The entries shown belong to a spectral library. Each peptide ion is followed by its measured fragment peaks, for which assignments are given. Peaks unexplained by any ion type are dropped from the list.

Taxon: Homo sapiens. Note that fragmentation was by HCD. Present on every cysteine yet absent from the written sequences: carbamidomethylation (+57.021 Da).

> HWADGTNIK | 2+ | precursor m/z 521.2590
110.072  73 [immonium H]
129.102  10 [y1-18]
130.086  10 [y1-17]
147.113  16 [y1]
159.091  9 [immonium W]
260.196  7 [y2]
296.150  54 [a2]
306.135  4 [b2-18]
324.145  100 [b2]
357.213  3 [y3-17]
374.240  3 [y3]
377.174  6 [b3-18]
395.182  4 [b3]
510.209  15 [b4]
512.256  5 [p-18^2+]
514.299  3 [y5-18]
532.309  33 [y5]
567.230  1 [b5]
647.335  15 [y6]
650.268  1 [b6-18]
668.274  1 [b6]
700.362  5 [y7-18]
718.372  97 [y7]
764.308  3 [b7-18]
782.320  22 [b7]
867.405  1 [a8]
877.396  1 [b8-18]
886.439  4 [y8-18]
895.408  9 [b8]
904.451  72 [y8]
Confidence in the match: 99%

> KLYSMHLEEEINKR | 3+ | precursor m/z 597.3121
110.071  27 [immonium H]
136.076  22 [immonium Y]
175.118  90 [y1]
251.150  23 [int. HL]
364.182  15 [int. LYS]
417.255  21 [y3]
530.342  22 [y4]
584.306  25 [y9^2+]
623.320  29 [b5]
659.383  27 [y5]
760.378  18 [b6]
774.869  74 [y12^2+]
788.425  79 [y6]
831.408  28 [y13^2+]
917.469  100 [y7]
1030.543  86 [y8]
Confidence in the match: 99%

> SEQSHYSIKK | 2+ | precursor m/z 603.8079
110.071  8 [immonium H]
129.102  100 [y1-18]
130.086  40 [y1-17]
147.113  56 [y1]
189.087  41 [a2]
217.081  40 [b2]
225.096  6 [int. SH]
257.197  7 [y2-18]
275.207  43 [y2]
301.127  7 [int. HY]
345.143  8 [b3]
388.158  8 [int. SHY]
475.319  12 [y4]
486.767  25 [y8-18^2+]
541.233  9 [a5]
569.233  14 [b5]
594.806  31 [p-18^2+]
595.299  15 [p-17^2+]
638.385  30 [y5]
732.289  22 [b6]
775.446  31 [y6]
801.321  26 [b7-18]
819.312  20 [b7]
862.475  54 [y7]
914.394  40 [b8-18]
932.402  15 [b8]
990.532  15 [y8]
Confidence in the match: 99%

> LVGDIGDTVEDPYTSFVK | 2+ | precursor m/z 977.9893
120.080  8 [immonium F]
129.102  14 [y1-18]
130.086  5 [y1-17]
136.075  12 [immonium Y]
147.113  10 [y1]
185.165  71 [a2]
201.123  13 [int. TV]
213.159  44 [b2]
229.118  6 [int. DI]
246.181  8 [y2]
270.181  10 [b3]
272.124  25 [int. VGD]
274.103  7 [int. GDT]
286.139  26 [int. GDI]
343.160  7 [int. GDIG]
357.212  13 [a4]
362.170  11 [int. PYT]
367.197  6 [b4-18]
373.171  5 [int. GDTV]
385.207  57 [b4]
393.249  10 [y3]
449.201  5 [int. PYTS]
470.298  12 [a5]
480.281  23 [y4]
498.290  5 [b5]
581.328  21 [y5]
596.271  9 [int. PYTSF]
695.339  8 [int. PYTSFV]
823.434  6 [y7-18]
841.444  100 [y7]
956.471  19 [y8]
1067.499  5 [y9-18]
1085.513  23 [y9]
1184.582  13 [y10]
1285.628  13 [y11]
1400.654  9 [y12]
1457.677  31 [y13]
1570.762  5 [y14]
1571.764  5 [y14 isotope]
1742.815  6 [y16]
Confidence in the match: 99%

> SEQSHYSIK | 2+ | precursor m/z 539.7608
110.072  23 [immonium H]
129.102  53 [y1-18]
130.086  57 [y1-17]
147.113  74 [y1]
183.113  6 [int. SI-18]
189.087  100 [a2]
201.122  9 [int. SI]
217.082  66 [b2]
225.098  24 [int. SH]
260.197  12 [y2]
301.129  7 [int. HY]
345.139  7 [b3]
347.228  39 [y3]
388.161  10 [int. SHY]
422.720  28 [y7-18^2+]
423.215  51 [y7-17^2+]
510.291  48 [y4]
530.752  9 [p-18^2+]
531.253  10 [p-18^2+ isotope]
569.226  11 [b5]
647.350  31 [y5]
732.286  7 [b6]
734.381  77 [y6]
801.314  25 [b7-18]
819.327  35 [b7]
845.415  30 [y7-17]
862.440  55 [y7]
914.405  25 [b8-18]
Confidence in the match: 99%

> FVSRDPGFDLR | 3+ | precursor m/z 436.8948
120.081  80 [immonium F]
155.082  2 [int. PG]
158.093  4 [y1-17]
175.119  30 [y1]
219.149  37 [a2]
247.145  4 [b2]
271.176  6 [y2-17]
288.203  100 [y2]
352.690  3 [y6^2+]
359.167  21 [int. SRD]
403.229  6 [y3]
417.176  6 [int. DPGF]
458.236  14 [int. VSRD]
522.760  3 [y9-18^2+]
531.770  42 [y9^2+]
550.296  4 [y4]
572.297  3 [y10-18^2+]
581.303  26 [y10^2+]
605.299  5 [b5]
607.319  7 [y5]
704.372  34 [y6]
Confidence in the match: 99%